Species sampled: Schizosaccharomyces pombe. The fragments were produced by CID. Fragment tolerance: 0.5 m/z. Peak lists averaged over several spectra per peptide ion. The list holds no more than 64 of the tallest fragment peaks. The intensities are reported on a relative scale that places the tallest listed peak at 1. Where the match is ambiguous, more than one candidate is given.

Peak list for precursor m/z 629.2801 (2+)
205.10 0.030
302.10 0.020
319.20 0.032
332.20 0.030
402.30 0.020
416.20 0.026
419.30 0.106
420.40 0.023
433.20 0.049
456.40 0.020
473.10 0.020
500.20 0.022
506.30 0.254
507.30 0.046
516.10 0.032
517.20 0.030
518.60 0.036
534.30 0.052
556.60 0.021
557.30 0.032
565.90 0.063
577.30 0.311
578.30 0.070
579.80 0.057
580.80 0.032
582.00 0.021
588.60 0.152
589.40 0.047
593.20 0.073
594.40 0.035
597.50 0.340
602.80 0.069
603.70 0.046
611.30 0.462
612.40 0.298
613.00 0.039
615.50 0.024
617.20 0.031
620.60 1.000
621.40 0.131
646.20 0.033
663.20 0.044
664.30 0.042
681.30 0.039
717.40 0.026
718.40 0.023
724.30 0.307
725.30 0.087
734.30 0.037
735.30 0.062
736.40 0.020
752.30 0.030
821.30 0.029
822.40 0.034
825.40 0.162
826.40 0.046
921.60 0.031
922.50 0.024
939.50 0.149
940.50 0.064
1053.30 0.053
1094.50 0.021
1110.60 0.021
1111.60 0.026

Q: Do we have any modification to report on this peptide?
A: Yes, it has oxidation on M1.

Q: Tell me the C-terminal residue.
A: Residue: lysine (K).

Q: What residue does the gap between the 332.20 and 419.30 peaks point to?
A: The step is 87.10; serine (S) has residue mass 87.03 and matches it.

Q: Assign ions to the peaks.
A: y_3 332.20; y_4 419.30; y_5 506.30; y_6 577.30; y_7 724.30; y_8 825.40; y_9 939.50; y_11 1110.60; b_2 205.10; b_3 319.20; b_4 433.20; b_5 534.30; b_6 681.30; b_7 752.30; b_11 1111.60; y_4-NH3 402.30; b_3-NH3 302.10; b_4-NH3 416.20; b_6-H2O 663.20; b_7-H2O 734.30; b_7-NH3 735.30; b_8-H2O 821.30; b_8-NH3 822.40; b_11-NH3 1094.50; parent-H2O^2+ 620.60; y_4 M+1 420.40; y_5 M+1 507.30; y_6 M+1 578.30; y_7 M+1 725.30; b_7-NH3 M+1 736.40; y_8 M+1 826.40; y_9 M+1 940.50

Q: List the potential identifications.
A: M[+15.9949]GNNTFASSNAK 99%

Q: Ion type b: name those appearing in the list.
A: b2, b3, b4, b5, b6, b7 and b11.

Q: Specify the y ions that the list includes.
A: y3, y4, y5, y6, y7, y8, y9 and y11.

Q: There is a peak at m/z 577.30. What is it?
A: m/z 577.30 is due to y_6, that is, the last 6 residues (ASSNAK), charge 1+.

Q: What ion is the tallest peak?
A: m/z 620.60 = parent-H2O^2+; the whole peptide after loss of water.